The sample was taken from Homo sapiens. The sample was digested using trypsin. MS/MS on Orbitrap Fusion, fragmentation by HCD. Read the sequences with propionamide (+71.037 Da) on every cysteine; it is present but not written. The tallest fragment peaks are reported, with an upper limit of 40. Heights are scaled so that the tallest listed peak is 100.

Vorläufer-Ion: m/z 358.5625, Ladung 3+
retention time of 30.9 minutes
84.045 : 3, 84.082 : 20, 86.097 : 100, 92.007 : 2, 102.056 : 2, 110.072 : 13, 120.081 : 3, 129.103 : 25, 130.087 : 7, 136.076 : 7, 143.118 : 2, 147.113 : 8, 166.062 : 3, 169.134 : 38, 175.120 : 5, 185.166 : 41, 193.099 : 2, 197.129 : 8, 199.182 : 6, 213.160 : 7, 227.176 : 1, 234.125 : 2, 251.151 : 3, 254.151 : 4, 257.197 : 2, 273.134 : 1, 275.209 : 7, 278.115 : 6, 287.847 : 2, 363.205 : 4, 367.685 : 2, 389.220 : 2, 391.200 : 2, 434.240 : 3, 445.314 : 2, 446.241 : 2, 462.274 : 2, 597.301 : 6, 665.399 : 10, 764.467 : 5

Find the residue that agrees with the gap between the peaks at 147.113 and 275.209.
They sit 128.096 apart, and that matches lysine (K) (residue mass 128.095).

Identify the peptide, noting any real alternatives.
LVPVGYGIKK
Assignment confidence: high

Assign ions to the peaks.
84.082 is immonium K-NH3, 86.097 is immonium L/I, 129.103 is y1-H2O, 130.087 is y1-NH3, 136.076 is immonium Y, 147.113 is y1, 169.134 is internal-VP-CO, 185.166 is a2, 197.129 is internal-VP, 213.160 is b2, 254.151 is internal-PVG, 257.197 is y2-H2O, 275.209 is y2, 278.115 is internal-GYG, 287.847 is y8³⁺, 391.200 is internal-GYGI, 445.314 is y4, 462.274 is internal-YGIK, 665.399 is y6, 764.467 is y7